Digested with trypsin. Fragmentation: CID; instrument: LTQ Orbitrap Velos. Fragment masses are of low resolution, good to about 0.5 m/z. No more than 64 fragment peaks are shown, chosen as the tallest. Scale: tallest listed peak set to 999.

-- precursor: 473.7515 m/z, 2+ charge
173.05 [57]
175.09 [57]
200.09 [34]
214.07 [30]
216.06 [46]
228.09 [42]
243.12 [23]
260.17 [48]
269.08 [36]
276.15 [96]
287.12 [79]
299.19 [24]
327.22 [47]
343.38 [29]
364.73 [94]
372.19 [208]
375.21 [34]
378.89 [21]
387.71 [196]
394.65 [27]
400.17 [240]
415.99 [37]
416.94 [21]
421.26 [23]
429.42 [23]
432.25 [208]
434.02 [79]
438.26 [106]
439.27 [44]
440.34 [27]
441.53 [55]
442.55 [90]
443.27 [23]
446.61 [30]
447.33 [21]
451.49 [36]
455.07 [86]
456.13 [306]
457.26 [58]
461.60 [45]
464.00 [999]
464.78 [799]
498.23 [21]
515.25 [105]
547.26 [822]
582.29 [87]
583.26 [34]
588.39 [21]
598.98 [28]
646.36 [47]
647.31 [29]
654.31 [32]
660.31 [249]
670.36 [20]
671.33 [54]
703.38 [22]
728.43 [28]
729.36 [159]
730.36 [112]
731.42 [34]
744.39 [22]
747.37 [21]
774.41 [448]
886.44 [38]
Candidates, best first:
1) ATNIDGVTR (confidence 99%)
Modifications: none | Elemental formula: C38H67N13O15 | Calculated monoisotopic mass: 945.4880 Da | Precursor mass error: +0.5 ppm | Cleavages seen: 8 of 8 | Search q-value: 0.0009 | Order not shown by the fragments: none
Peak annotations: y5 at 547.26, y7 at 774.41, y6 at 660.31, b4 at 400.17, y4 at 432.25, a4 at 372.19, y7++ at 387.71, y8++ at 438.26, b5 at 515.25, y2 at 276.15, b3 at 287.12, y1 at 175.09, b2 at 173.05, b7 at 671.33, b3-H2O at 269.08, y3 at 375.21, b7-NH3 at 654.31, a8 at 744.39, b5-NH3 at 498.23